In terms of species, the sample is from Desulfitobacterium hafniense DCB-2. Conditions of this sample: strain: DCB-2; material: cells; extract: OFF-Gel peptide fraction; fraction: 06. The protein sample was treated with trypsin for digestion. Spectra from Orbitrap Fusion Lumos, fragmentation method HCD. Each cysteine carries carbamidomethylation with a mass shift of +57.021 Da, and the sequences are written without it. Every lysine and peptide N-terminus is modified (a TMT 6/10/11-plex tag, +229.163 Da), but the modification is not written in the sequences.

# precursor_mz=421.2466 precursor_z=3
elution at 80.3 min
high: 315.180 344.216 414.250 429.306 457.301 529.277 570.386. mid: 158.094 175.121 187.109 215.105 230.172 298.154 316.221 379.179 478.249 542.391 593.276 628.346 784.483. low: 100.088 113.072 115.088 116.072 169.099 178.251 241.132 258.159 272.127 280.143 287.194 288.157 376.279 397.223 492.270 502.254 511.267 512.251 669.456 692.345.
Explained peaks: 175.121 -> y1 +R | 379.179 -> y3 +GM[+15.9949] | 478.249 -> y4 +V | 593.276 -> y5 +D | 692.345 -> y6 +V | 287.194 -> b1 +G | 344.216 -> b2 +G | 457.301 -> b3 +L | 570.386 -> b4 +I | 669.456 -> b5 +V | 784.483 -> b6 +D | 158.094 -> y1-NH3 | 258.159 -> y2-CH4SO | 315.180 -> y3-CH4SO | 414.250 -> y4-CH4SO | 529.277 -> y5-CH4SO | 628.346 -> y6-CH4SO | 316.221 -> a2 | 429.306 -> a3 | 542.391 -> a4 | 187.109 -> internal VD-CO | 215.105 -> internal VD | 272.127 -> internal DVG | 230.172 -> intact tag
ID: GGLIVDVGM[+15.9949]R (confidence 99%)
Chemical formula: C51[13C]4H97N14[15N]O16S; Share of listed intensity explained: 90%; Backbone bonds with an ion: 8 of 9; Source protein: 4-hydroxy-3-methylbut-2-enyl diphosphate reductase (ispH, B8G2Q3); Observed mass: 1260.718 Da; Residues the ladder does not order: G8-M9